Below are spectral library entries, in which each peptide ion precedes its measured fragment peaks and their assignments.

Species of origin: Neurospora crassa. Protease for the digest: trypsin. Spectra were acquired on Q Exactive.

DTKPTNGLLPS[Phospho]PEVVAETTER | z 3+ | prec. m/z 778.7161
(101.07) 14.0
(102.06) 22.4 [imm E]
(110.07) 27.2
(112.09) 7.5 [imm R-NH3]
(115.09) 11.7
(120.08) 35.5
(129.07) 8.0
(129.10) 95.8
(136.06) 13.3
(136.07) 14.6
(139.09) 8.8
(141.10) 12.6
(143.12) 92.9
(147.11) 9.4
(152.06) 11.2
(155.08) 9.1
(157.10) 8.0
(158.09) 7.6 [y1-NH3]
(167.08) 58.8
(169.10) 15.7
(169.13) 10.1
(171.11) 79.4
(175.12) 62.9 [y1]
(181.10) 9.4
(183.15) 8.5
(185.09) 14.8
(187.11) 8.3
(195.08) 41.6
(197.13) 15.8
(199.07) 8.7 [b2-H2O]
(199.11) 18.6
(201.12) 8.0
(212.10) 8.6
(213.09) 10.1
(215.14) 21.9
(226.12) 14.6
(227.10) 27.2
(228.13) 7.3
(229.12) 8.6
(235.12) 9.5
(244.17) 10.0
(258.11) 17.1
(264.14) 11.2
(265.06) 36.1
(285.16) 9.8 [internal NGL]
(296.12) 16.4
(300.16) 30.0 [internal VAE]
(302.69) 13.2
(309.16) 8.4
(313.11) 10.9
(324.12) 58.2
(326.18) 14.8
(327.17) 7.8 [b3-H2O]
(351.20) 7.5
(370.18) 10.2
(383.19) 11.2
(393.18) 12.7
(395.19) 15.8
(423.19) 34.9
(438.24) 7.3
(455.26) 12.0
(456.25) 10.7
(466.23) 10.7
(483.26) 16.1 [internal PTNGL]
(484.25) 8.9
(491.15) 11.8 [internal PS[Phospho]PE]
(492.25) 12.8
(506.26) 32.2 [y4]
(522.26) 11.4
(561.30) 8.6
(568.35) 8.1
(579.32) 13.9
(596.35) 12.8
(597.33) 8.6
(635.30) 26.7 [y5]
(636.31) 10.2
(698.38) 11.1
(701.40) 78.3
(703.39) 8.1
(706.34) 91.0 [y6]
(714.35) 8.2 [b7]
(724.43) 12.6
(725.43) 9.0
(729.34) 12.0
(730.37) 10.2
(792.40) 9.1
(805.41) 100.0 [y7]
(814.48) 39.8
(827.42) 7.4 [b8]
(889.46) 16.0
(903.42) 8.8
(904.48) 41.6 [y8]
(923.49) 10.2 [b9-NH3]
(927.57) 13.9
(940.51) 13.0 [b9]
(941.50) 12.2
(1033.52) 16.4 [y9]
(1130.57) 24.3 [y10]
(1227.59) 43.9
(1296.64) 30.2 [y12-H3PO4]
Match confidence: near certain

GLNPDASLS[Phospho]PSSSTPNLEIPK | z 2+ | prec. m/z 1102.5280
(101.07) 2.2
(102.06) 3.4 [imm E]
(110.07) 4.6
(112.05) 4.2
(115.09) 2.0
(116.07) 1.9
(120.08) 11.7
(129.10) 24.7 [y1-H2O]
(130.09) 6.5 [y1-NH3]
(136.06) 6.2
(143.12) 16.0 [a2]
(147.11) 19.0 [y1]
(152.06) 4.8
(159.08) 3.5
(167.08) 5.1
(169.10) 5.3
(171.11) 13.6 [b2]
(173.13) 2.0
(175.12) 10.2
(183.15) 5.6
(185.09) 4.0
(195.08) 4.8
(197.13) 3.7
(199.11) 1.9
(201.12) 3.4
(208.35) 7.4
(211.15) 4.5
(212.10) 21.7
(213.09) 18.6
(223.11) 2.1
(226.12) 4.4
(226.15) 23.5 [y2-H2O]
(228.14) 5.6
(230.12) 6.2
(240.13) 4.6
(244.17) 100.0 [y2]
(245.08) 1.9
(254.11) 2.3
(265.08) 2.1
(270.15) 5.0
(272.17) 6.5
(274.10) 4.6 [internal DAS]
(284.12) 25.2 [internal PDA]
(285.16) 10.8 [b3]
(292.09) 1.9
(295.14) 1.9
(301.11) 2.1
(309.12) 4.6
(310.11) 2.0
(311.17) 4.2
(325.19) 8.3 [internal LNP]
(327.13) 5.1 [internal NPD]
(349.19) 4.5
(353.15) 13.0
(357.25) 14.4 [y3]
(371.16) 10.4 [internal PDAS]
(381.14) 2.1
(395.20) 3.6
(398.17) 2.0 [internal NPDA]
(405.14) 3.9
(426.24) 3.9 [internal TPNL]
(437.21) 3.4
(442.20) 1.9
(454.23) 23.6 [internal PNLE]
(466.23) 4.0
(472.22) 2.1
(480.21) 4.4 [b5-NH3]
(484.24) 6.3 [internal PDASL]
(486.29) 4.3 [y4]
(508.26) 1.9
(523.25) 2.0
(535.26) 2.1
(551.25) 9.9 [b6-NH3]
(553.27) 5.5
(555.28) 2.1
(567.32) 13.5 [internal PNLEI]
(568.28) 4.8
(571.28) 4.9
(624.30) 1.9
(637.29) 4.1 [b7-H2O]
(638.29) 5.2
(655.31) 4.2 [b7]
(719.35) 3.5
(733.36) 1.9
(810.47) 19.5 [y7]
(811.49) 6.2
(902.43) 4.8
(911.48) 8.7
(998.54) 4.1 [y9]
(1012.46) 2.1
(1026.51) 4.0
(1078.52) 2.1
(1084.51) 5.6
(1085.58) 2.0 [y10]
(1095.53) 4.2
(1172.62) 4.1 [y11]
(1269.67) 13.3 [y12]
(1338.69) 3.9 [y13-H3PO4]
(1427.60) 2.1
(1451.77) 3.4 [y14-H3PO4]
Match confidence: near certain